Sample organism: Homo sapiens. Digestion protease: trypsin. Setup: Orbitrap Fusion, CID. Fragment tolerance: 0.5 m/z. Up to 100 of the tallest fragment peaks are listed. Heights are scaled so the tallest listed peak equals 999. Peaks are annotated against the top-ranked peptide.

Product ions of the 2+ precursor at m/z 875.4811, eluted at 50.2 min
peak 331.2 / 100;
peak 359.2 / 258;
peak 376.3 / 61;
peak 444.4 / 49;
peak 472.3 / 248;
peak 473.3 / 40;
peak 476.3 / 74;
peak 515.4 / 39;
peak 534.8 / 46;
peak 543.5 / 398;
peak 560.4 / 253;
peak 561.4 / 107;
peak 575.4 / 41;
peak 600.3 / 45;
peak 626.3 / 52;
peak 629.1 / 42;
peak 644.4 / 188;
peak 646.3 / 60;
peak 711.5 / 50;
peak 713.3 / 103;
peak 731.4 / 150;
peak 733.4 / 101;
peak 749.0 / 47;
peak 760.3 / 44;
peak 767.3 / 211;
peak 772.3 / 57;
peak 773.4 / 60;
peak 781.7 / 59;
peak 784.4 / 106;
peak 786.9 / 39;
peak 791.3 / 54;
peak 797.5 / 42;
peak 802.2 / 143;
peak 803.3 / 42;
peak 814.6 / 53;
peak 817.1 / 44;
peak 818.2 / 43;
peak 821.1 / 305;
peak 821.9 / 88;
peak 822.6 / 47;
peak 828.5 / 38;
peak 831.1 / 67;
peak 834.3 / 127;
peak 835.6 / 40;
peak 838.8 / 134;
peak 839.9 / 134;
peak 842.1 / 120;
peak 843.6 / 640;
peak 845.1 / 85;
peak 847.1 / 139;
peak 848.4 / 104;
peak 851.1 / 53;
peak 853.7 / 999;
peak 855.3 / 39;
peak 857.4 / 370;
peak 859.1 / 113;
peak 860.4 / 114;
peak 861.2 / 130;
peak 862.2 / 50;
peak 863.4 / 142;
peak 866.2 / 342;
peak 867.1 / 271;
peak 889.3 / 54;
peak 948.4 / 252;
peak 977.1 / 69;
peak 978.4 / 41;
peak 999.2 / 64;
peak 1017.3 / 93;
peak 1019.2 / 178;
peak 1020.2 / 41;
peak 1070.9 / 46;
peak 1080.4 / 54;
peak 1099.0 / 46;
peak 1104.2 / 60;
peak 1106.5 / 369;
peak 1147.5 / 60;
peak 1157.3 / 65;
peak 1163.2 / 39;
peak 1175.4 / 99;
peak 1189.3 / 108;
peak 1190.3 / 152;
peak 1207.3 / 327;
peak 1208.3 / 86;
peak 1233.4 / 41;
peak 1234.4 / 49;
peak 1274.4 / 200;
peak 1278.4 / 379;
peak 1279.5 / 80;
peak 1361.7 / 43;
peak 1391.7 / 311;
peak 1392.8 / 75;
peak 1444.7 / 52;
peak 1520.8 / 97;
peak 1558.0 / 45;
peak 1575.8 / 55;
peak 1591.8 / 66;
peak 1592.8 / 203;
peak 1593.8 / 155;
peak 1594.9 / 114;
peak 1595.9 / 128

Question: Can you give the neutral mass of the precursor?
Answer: By the relation M = (m/z − 1.00728) × 2, M is 1748.948 Da.

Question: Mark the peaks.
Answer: 543.5 -> b3; 1278.4 -> y13; 1106.5 -> y11; 866.2 -> parent-H2O++; 1207.3 -> y12; 1391.7 -> y14; 359.2 -> b1; 948.4 -> y9; 472.3 -> b2; 1274.4 -> b11; 644.4 -> b4; 1019.2 -> y10; 731.4 -> b5; 802.2 -> b6; 861.2 -> y8; 784.4 -> b6-H2O; 713.3 -> b5-H2O; 733.4 -> y7; 331.2 -> a1; 1175.4 -> b10; 1017.3 -> b8; 1208.3 -> y12 M+1; 1279.5 -> y13 M+1; 1392.8 -> y14 M+1; 476.3 -> y4; 646.3 -> y6; 1575.8 -> b14; 889.3 -> b7; 1444.7 -> b13-H2O; 626.3 -> b4-H2O; 862.2 -> y8 M+1; 444.4 -> a2; 1361.7 -> b12; 803.3 -> b6 M+1; 1020.2 -> y10 M+1; 575.4 -> y5; 473.3 -> b2 M+1

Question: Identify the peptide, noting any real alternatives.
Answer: (tmt)-ELATSASQSAVSTLR
Certainty: very strong, 99%

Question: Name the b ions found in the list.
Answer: b1, b2, b3, b4, b5, b6, b7, b8, b10, b11, b12 and b14.

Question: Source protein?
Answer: Laminin subunit alpha-1 (LAMA1, P25391), residues 2013 to 2027.